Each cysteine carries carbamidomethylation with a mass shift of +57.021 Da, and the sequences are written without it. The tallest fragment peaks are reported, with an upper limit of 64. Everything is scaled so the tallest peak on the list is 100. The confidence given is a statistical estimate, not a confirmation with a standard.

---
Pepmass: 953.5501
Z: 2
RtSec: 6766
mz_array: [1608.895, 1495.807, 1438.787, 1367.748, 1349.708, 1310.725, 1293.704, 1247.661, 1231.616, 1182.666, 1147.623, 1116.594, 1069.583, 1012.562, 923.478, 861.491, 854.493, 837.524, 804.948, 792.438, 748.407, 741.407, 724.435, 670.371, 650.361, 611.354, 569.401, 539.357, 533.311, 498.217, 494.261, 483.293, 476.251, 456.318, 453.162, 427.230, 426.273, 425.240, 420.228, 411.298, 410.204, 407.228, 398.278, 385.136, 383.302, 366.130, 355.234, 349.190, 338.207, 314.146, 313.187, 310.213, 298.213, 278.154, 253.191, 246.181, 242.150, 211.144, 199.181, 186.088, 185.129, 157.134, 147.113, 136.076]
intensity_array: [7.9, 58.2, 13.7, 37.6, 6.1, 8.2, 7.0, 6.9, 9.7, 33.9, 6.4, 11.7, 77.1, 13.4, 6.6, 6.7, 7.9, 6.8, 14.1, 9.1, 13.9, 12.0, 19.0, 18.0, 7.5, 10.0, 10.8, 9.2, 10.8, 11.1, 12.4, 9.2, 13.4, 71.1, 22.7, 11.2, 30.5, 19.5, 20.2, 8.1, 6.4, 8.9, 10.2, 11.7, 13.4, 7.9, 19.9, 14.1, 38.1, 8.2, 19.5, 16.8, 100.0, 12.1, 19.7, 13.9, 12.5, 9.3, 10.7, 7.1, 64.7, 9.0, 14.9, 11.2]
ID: IALIGAGQIGGTLAHLAAMK
Match confidence: firm
Alternatives: -
Calculated monoisotopic mass: 1905.0870 Da
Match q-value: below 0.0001
Taxon: Paracoccus denitrificans
Measured neutral mass: 1905.086 Da
Fragment ions:
298.213 → b_3
1069.583 → y_11
185.129 → b_2
1495.807 → y_16
1367.748 → y_14
1182.666 → y_12
420.228 → y_4
355.234 → internal ALIG
724.435 → b_8
670.371 → y_6
147.113 → y_1
349.190 → y_3
804.948 → y_17^2
748.407 → y_16^2
1438.787 → y_15
1012.562 → y_10
383.302 → a_4
242.150 → internal QI
278.154 → y_2
741.407 → y_7
533.311 → y_5
539.357 → b_6
157.134 → a_2
314.146 → internal GAGQ
1310.725 → y_13
411.298 → b_4
1608.895 → y_17
854.493 → y_8
186.088 → internal GQ
1293.704 → y_13-NH3
837.524 → b_9
861.491 → y_18^2

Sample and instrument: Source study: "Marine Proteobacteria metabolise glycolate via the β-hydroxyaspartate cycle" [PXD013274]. The sample was sourced from Paracoccus denitrificans PD1222. The sample: strain: PD1222; material: cells; time: mid-exponential phase; extract: SDS lysate, tryptic peptides (SP3). Digestion: trypsin. Source instrument: Q Exactive.